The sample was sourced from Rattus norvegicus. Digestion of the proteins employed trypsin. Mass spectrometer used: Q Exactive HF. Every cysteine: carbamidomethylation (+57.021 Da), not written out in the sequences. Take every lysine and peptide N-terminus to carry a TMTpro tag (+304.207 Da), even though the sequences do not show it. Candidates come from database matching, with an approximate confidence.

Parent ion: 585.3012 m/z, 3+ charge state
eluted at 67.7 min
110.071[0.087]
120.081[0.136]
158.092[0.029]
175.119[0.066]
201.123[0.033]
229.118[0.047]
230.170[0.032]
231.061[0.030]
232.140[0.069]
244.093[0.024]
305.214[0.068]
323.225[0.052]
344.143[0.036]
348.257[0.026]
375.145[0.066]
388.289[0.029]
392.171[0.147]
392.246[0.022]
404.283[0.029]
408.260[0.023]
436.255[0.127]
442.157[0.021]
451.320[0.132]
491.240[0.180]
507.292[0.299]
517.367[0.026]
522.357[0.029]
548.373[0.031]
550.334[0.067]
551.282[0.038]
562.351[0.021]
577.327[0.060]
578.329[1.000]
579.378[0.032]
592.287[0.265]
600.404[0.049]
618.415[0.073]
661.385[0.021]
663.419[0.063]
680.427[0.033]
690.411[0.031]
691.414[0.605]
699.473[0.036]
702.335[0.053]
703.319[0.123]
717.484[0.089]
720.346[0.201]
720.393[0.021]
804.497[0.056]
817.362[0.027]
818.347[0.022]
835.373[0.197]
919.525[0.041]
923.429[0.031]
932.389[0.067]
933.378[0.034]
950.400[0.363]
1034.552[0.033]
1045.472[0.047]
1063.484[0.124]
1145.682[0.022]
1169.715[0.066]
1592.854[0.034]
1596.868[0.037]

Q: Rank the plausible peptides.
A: MAAILDDQTVCGR
Match confidence: 0.99
Other possibilities: -

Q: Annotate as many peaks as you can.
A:
175.119  y1
232.140  y2
392.171  y3
491.240  y4
592.287  y5
720.346  y6
835.373  y7
950.400  y8
1063.484  y9
436.255  b1
507.292  b2
578.329  b3
691.414  b4
804.497  b5
919.525  b6
1034.552  b7
158.092  y1-17
375.145  y3-17
702.335  y6-18
703.319  y6-17
817.362  y7-18
818.347  y7-17
932.389  y8-18
933.378  y8-17
1045.472  y9-18
408.260  a1
550.334  a3
663.419  a4
201.123  internal TV
229.118  internal LD
231.061  internal DD
244.093  internal DQ
344.143  internal LDD
305.214  tag ion

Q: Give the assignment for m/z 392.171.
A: m/z: 392.171 | Ion: y3 | Description: the last 3 residues (CGR), charge 1+